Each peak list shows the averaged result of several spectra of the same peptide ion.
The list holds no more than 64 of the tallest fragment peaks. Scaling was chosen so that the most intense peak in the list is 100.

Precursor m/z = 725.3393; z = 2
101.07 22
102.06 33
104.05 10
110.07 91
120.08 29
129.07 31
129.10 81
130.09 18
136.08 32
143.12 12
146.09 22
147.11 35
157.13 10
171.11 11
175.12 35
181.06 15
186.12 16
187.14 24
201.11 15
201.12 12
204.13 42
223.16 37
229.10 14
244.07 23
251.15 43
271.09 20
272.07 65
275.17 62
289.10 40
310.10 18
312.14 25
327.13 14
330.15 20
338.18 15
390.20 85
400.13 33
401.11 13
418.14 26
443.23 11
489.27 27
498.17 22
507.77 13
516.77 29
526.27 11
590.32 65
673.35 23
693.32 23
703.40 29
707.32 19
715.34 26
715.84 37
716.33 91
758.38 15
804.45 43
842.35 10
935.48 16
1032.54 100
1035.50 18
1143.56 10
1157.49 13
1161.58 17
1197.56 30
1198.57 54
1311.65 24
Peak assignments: 147.11 (y1), 204.13 (y2), 275.17 (y3), 390.20 (y4), 489.27 (y5), 590.32 (y6), 703.40 (y7), 804.45 (y8), 935.48 (y9), 1032.54 (y10), 516.77 (y10 2+), 1161.58 (y11), 289.10 (b2), 418.14 (b3), 129.10 (y1-H2O), 130.09 (y1-NH3), 186.12 (y2-H2O), 507.77 (y10-H2O 2+), 271.09 (b2-H2O), 272.07 (b2-NH3), 400.13 (b3-H2O), 401.11 (b3-NH3), 498.17 (b4-NH3), 842.35 (b7-H2O), 1157.49 (b10-H2O), 101.07 (a1), 716.33 (precursor-H2O 2+), 129.07 (AG internal), 201.11 (PM-CO internal), 201.12 (TV internal), 229.10 (PM internal), 312.14 (PMT-H2O internal), 330.15 (PMT internal), 443.23 (PMTI internal), 102.06 (immonium E), 104.05 (immonium M)
Proposed peptides:
- QC[Carbamidomethyl]EPMTITVN[Deamidated]AGK: 0.99
Monoisotopic mass: 1448.6640 Da | Matched intensity: 62% | Taxon: Escherichia coli | Order taken from the database: Q1-C2

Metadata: The biological material was derived from Escherichia coli. The data were collected using HCD fragmentation.